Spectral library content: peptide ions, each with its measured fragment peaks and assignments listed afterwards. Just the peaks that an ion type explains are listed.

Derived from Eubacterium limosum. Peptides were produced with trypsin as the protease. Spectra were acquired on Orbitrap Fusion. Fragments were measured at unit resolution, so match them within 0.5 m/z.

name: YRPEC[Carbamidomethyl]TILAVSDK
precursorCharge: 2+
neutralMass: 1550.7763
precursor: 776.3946
productMz: [262.14,303.29,320.24,349.17,448.17,519.31,546.27,553.08,602.45,632.35,745.50,920.46,1006.59,1033.63,1034.61,1104.60,1105.60,1203.68,1204.72,1232.72,1233.77,1290.71,1405.84,1406.87]
intensity: [0.16,0.17,0.20,0.47,0.22,0.38,0.20,0.40,0.21,0.32,0.57,0.25,0.24,0.60,0.22,0.90,0.35,1.00,0.41,0.68,0.25,0.28,0.55,0.33]
annotation: ["y(2)","b(2)-17","b(2)","y(3)","y(4)","y(5)","b(4)","b(9)^2","b(10)^2","y(6)","y(7)","b(7)","y(9)","b(8)","b(8) iso1","b(9)","b(9) iso1","b(10)","b(10) iso1","y(11)","y(11) iso1","b(11)","b(12)","b(12) iso1"]
Assignment confidence: 0.99

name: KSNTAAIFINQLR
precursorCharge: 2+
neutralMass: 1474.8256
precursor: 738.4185
productMz: [530.31,643.43,668.49,686.16,729.65,790.54,791.46,903.56,904.70,974.64,975.67,1045.55,1146.75,1347.84,1348.90]
intensity: [0.25,0.25,0.29,0.66,1.00,0.90,0.27,0.56,0.26,0.85,0.44,0.57,0.15,0.42,0.34]
annotation: ["y(4)","y(5)","b(7)-18","b(7)","p-18^2","y(6)","y(6) iso1","y(7)","y(7) iso1","y(8)","y(8) iso1","y(9)","y(10)","y(12)","y(12) iso1"]
Assignment confidence: 0.99

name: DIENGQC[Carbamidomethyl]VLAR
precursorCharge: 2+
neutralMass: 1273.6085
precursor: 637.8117
productMz: [201.17,246.20,358.17,359.26,360.24,458.35,523.97,618.48,628.61,657.34,746.48,803.53,804.43,899.41,916.41,917.46,918.45,1029.58,1030.55,1046.60,1047.59,1100.59]
intensity: [0.14,0.27,0.11,0.45,0.11,0.18,0.69,0.30,1.00,0.13,0.11,0.27,0.13,0.13,0.18,0.48,0.20,0.26,0.13,0.18,0.11,0.12]
annotation: ["a(2)","y(2)","b(3)","y(3)","y(3) iso1","y(4)","y(9)^2","y(5)","p-18^2","b(6)","y(6)","y(7)","y(7) iso1","b(8)-17","b(8)","y(8)","y(8) iso1","b(9)","b(9) iso1","y(9)","y(9) iso1","b(10)"]
Assignment confidence: 0.99

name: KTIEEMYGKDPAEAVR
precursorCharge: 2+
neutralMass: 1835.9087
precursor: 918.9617
productMz: [345.38,642.37,714.39,732.34,757.38,758.45,804.67,854.97,885.67,895.46,910.07,942.49,943.58,1080.67,1081.64,1105.61,1106.65,1177.63,1195.62,1196.64,1236.72,1365.74,1366.60,1492.83,1662.74]
intensity: [0.04,1.00,0.03,0.05,0.11,0.04,0.10,0.11,0.05,0.11,0.16,0.21,0.05,0.12,0.04,0.19,0.05,0.26,0.54,0.18,0.12,0.08,0.04,0.05,0.03]
annotation: ["y(3)","y(6)","b(6)-18","b(6)","y(7)","y(7) iso1","y(14)^2","y(15)^2","y(8)","b(7)","p-18^2","y(9)","y(9) iso1","b(9)","b(9) iso1","y(10)","y(10) iso1","b(10)-18","b(10)","b(10) iso1","y(11)","y(12)","y(12) iso1","b(13)","b(15)"]
Assignment confidence: 0.99